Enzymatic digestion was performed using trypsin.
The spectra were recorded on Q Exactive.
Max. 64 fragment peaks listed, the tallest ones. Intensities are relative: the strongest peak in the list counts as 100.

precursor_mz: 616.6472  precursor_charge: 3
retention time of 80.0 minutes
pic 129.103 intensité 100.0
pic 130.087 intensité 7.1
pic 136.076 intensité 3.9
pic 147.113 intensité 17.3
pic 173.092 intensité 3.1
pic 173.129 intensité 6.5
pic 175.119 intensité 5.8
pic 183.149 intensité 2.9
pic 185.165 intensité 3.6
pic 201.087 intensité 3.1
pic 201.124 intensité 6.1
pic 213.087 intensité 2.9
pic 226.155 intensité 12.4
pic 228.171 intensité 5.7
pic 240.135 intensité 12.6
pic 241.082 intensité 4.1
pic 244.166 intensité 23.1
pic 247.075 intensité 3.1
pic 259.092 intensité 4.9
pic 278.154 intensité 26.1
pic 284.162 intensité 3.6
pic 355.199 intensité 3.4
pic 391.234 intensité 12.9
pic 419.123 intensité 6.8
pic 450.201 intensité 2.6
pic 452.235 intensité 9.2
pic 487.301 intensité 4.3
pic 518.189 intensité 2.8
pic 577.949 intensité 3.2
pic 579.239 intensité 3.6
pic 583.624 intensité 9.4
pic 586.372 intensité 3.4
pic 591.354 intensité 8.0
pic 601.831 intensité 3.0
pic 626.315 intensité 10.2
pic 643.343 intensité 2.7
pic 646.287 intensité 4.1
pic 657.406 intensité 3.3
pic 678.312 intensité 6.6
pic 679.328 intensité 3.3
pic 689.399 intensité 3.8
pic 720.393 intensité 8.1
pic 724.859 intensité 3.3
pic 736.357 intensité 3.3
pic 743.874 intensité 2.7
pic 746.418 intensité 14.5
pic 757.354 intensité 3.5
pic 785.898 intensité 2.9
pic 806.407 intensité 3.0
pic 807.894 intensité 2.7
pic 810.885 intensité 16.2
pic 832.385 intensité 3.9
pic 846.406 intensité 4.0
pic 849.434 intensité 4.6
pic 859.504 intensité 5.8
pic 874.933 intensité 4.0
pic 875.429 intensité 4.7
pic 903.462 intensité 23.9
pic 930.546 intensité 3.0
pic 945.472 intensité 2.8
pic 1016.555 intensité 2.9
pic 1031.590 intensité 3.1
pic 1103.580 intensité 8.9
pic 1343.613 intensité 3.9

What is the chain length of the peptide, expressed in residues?
A total of 17 residues.

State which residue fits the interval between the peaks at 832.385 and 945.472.
The observed gap, 113.087, agrees with the residue mass of leucine or isoleucine (L/I), 113.084.

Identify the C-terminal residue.
Lysine, K.

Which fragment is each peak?
y1 +K	147.113
y2 +M	278.154
y4 +GD	450.201
y5 +E	579.239
y6 +V	678.312
y7 +K	806.407
y8 +P	903.462
y8^2	452.235
y9 +L	1016.555
y10 +S	1103.580
y11^2 +V	601.831
y13^2 +MD	724.859
y15^2 +GD	810.885
y16^2 +K	874.933
y16^3	583.624
b2 +VK	228.171
b6	646.287
b8 +VS	832.385
b9 +L	945.472
b15^2	785.898
y1-H2O	129.103
y1-NH3	130.087
internal-GDMD	419.123
internal-PKVEGD	626.315
y16^2+i	875.429

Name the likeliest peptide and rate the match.
VKGDMDVSLPKVEGDMK, near certain